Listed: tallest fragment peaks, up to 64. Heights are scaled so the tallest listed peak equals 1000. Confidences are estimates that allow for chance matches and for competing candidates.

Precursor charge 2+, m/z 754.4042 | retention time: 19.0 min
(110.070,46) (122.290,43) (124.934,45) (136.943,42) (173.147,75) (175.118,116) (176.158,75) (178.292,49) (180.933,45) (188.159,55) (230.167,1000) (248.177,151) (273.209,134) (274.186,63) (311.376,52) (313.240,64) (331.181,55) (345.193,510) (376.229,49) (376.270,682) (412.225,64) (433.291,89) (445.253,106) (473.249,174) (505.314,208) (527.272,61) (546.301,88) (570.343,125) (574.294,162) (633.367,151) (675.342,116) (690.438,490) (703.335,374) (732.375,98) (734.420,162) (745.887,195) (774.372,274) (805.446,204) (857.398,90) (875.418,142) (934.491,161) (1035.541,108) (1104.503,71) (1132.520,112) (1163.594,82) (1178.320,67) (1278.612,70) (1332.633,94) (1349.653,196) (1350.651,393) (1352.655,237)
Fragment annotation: 376.270 = y1 +K(tmt) | 505.314 = y2 +E | 633.367 = y3 +Q | 734.420 = y4 +T | 805.446 = y5 +A | 934.491 = y6 +E | 1035.541 = y7 +T | 1163.594 = y8 +Q | 345.193 = b1 +(tmt)-D | 473.249 = b2 +Q | 574.294 = b3 +T | 703.335 = b4 +E | 774.372 = b5 +A | 875.418 = b6 +T | 1132.520 = b8 +QE | 445.253 = a2 | 546.301 = a3 | 675.342 = a4 | 745.887 = p-NH3^2 | 230.167 = cleaved tag
Candidate: (tmt)-DQTEATQEK(tmt)
Match confidence: very strong
Elemental formula: C57[13C]8H108N14[15N]2O24 | Mass error: +0.5 ppm | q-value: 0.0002 | Order taken from the database: none

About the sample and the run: The study's record names Homo sapiens and Mus musculus. The sample was digested using trypsin. The technique used to fragment the peptides was HCD.